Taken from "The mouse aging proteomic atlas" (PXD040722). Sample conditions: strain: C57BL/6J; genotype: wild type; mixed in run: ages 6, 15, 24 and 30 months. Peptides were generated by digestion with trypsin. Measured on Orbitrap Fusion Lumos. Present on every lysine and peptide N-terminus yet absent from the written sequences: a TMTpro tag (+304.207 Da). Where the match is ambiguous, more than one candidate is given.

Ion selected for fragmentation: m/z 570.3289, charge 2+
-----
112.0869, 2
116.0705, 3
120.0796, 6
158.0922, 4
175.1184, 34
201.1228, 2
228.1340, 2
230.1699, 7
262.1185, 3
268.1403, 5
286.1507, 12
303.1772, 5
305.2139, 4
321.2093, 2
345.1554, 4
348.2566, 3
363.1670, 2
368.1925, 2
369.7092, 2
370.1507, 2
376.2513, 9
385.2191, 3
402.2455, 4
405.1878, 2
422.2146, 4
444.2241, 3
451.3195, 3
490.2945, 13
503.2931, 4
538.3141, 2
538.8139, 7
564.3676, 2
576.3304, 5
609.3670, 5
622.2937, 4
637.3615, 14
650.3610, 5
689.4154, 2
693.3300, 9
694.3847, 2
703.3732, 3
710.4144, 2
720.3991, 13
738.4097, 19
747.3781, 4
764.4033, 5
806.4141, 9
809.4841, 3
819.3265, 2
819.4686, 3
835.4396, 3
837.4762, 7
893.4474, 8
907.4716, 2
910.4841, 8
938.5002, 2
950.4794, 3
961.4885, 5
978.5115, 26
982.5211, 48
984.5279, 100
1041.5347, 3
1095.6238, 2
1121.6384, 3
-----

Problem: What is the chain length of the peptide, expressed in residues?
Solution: Length: 7 residues.

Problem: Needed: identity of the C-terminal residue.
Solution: Arginine, R.

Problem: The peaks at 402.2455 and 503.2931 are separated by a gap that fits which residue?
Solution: They sit 101.0476 apart, and that matches threonine (T) (residue mass 101.0477).

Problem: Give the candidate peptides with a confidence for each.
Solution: ANFTVQR
How sure: 99%

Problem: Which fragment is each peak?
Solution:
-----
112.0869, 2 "imm R-NH3"
116.0705, 3 "?"
120.0796, 6 "imm F"
158.0922, 4 "y1-NH3"
175.1184, 34 "y1"
201.1228, 2 "?"
228.1340, 2 "?"
230.1699, 7 "?"
262.1185, 3 "?"
268.1403, 5 "?"
286.1507, 12 "y2-NH3"
303.1772, 5 "y2"
305.2139, 4 "whole tag"
321.2093, 2 "?"
345.1554, 4 "internal NFT-H2O"
348.2566, 3 "a1"
363.1670, 2 "internal NFT"
368.1925, 2 "?"
369.7092, 2 "?"
370.1507, 2 "?"
376.2513, 9 "b1"
385.2191, 3 "y3-NH3"
402.2455, 4 "y3"
405.1878, 2 "?"
422.2146, 4 "?"
444.2241, 3 "?"
451.3195, 3 "?"
490.2945, 13 "b2"
503.2931, 4 "y4"
538.3141, 2 "?"
538.8139, 7 "?"
564.3676, 2 "?"
576.3304, 5 "?"
609.3670, 5 "a3"
622.2937, 4 "?"
637.3615, 14 "b3"
650.3610, 5 "y5"
689.4154, 2 "?"
693.3300, 9 "?"
694.3847, 2 "?"
703.3732, 3 "?"
710.4144, 2 "a4"
720.3991, 13 "b4-H2O"
738.4097, 19 "b4"
747.3781, 4 "y6-NH3"
764.4033, 5 "y6"
806.4141, 9 "?"
809.4841, 3 "a5"
819.3265, 2 "?"
819.4686, 3 "b5-H2O"
835.4396, 3 "?"
837.4762, 7 "b5"
893.4474, 8 "?"
907.4716, 2 "?"
910.4841, 8 "?"
938.5002, 2 "?"
950.4794, 3 "?"
961.4885, 5 "?"
978.5115, 26 "?"
982.5211, 48 "?"
984.5279, 100 "?"
1041.5347, 3 "?"
1095.6238, 2 "?"
1121.6384, 3 "?"
-----

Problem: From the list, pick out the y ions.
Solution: y1, y2, y3, y4, y5 and y6.

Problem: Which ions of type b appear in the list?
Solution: b1, b2, b3, b4 and b5.

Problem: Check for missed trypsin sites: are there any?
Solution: Zero.